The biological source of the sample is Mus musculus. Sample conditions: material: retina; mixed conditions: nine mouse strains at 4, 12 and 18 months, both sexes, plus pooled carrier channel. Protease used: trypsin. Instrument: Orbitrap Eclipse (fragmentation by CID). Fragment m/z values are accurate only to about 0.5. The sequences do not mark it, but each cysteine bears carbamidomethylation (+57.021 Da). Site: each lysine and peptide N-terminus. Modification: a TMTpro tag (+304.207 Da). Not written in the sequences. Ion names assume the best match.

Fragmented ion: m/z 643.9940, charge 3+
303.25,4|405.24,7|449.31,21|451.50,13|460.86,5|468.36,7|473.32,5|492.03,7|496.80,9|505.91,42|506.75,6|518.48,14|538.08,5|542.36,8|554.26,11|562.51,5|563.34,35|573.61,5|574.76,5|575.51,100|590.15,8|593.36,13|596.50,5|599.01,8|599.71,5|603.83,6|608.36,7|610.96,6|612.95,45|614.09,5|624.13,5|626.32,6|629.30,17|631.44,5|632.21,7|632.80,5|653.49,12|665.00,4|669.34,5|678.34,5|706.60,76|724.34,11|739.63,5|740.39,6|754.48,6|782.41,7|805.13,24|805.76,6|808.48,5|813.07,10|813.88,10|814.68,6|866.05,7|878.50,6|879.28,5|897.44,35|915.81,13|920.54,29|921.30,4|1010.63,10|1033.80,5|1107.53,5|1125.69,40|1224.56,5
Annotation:
405.24,y(3) +T(-h2o)FR
518.48,y(4) +L
575.51,y(5) +G
706.60,y(6) +M
920.54,y(8) +DV
460.86,y(8)^2
1033.80,y(9) +I
468.36,b(1) +Y
653.49,b(3) +GQ
782.41,b(4) +E
897.44,b(5) +D
449.31,b(5)^2
1010.63,b(6) +I
505.91,b(6)^2
1125.69,b(7) +D
563.34,b(7)^2
612.95,b(8)^2 +V
805.13,b(12)^2
554.26,b(7)-18^2
Candidates, best first:
1. YGQEDIDVMGLT(-h2o)FR | fair